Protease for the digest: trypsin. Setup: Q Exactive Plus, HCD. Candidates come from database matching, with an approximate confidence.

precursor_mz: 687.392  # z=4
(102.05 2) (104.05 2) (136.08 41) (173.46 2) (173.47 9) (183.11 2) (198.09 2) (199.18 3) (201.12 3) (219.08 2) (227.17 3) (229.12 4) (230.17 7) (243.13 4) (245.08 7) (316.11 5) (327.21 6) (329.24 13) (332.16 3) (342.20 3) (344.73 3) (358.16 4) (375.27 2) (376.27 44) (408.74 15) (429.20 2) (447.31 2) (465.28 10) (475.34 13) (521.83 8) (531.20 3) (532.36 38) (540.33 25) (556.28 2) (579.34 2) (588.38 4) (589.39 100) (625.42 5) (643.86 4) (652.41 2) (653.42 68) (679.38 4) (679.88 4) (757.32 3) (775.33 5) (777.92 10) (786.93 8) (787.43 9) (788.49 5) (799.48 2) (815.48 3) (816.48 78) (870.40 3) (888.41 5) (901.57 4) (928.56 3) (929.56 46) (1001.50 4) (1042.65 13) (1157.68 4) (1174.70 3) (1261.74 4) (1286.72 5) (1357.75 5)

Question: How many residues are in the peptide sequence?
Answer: 21 residues long.

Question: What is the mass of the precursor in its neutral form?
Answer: 2745.539 Da; that is (m/z − 1.00728) times 4.

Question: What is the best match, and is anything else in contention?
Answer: [TMT6plex]-VPNLYIIDEAQSMLLEVGGVK[TMT6plex]
Certainty: very high, 99%

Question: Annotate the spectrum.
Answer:
102.05 → Imm-E
104.05 → Imm-M
136.08 → Imm-Y
199.18 → internal II-CO
201.12 → internal ID-CO
219.08 → internal SM
227.17 → internal II
229.12 → internal ID
230.17 → cleaved tag
243.13 → internal LE
245.08 → internal DE
316.11 → internal DEA
329.24 → b1+
332.16 → internal SML
342.20 → internal IID
344.73 → y5++
358.16 → internal IDE
376.27 → y1+
429.20 → internal IDEA
475.34 → y2+
532.36 → y3+
540.33 → b3+
579.34 → y9-NH3++
589.39 → y4+
625.42 → a4+
653.42 → b4+
786.93 → y13-NH3++
787.43 → y13-NH3++ 13C
788.49 → a5+
799.48 → y6-H2O+
816.48 → b5+
901.57 → a6+
929.56 → b6+
1042.65 → b7+
1157.68 → b8+
1174.70 → y9+
1261.74 → y10+
1286.72 → b9+
1357.75 → b10+

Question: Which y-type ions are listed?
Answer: y1, y2, y3, y4, y5, y9 and y10.

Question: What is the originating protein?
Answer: DUF2433 domain-containing protein (CTHT_0043510, G0S8V0, Chaetomium thermophilum), residues 269 to 289.

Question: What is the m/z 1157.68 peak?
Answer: m/z: 1157.68 | Ion: b8+ | Description: the first 8 residues (VPNLYIID), charge 1+

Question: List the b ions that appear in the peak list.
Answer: b1, b3, b4, b5, b6, b7, b8, b9 and b10.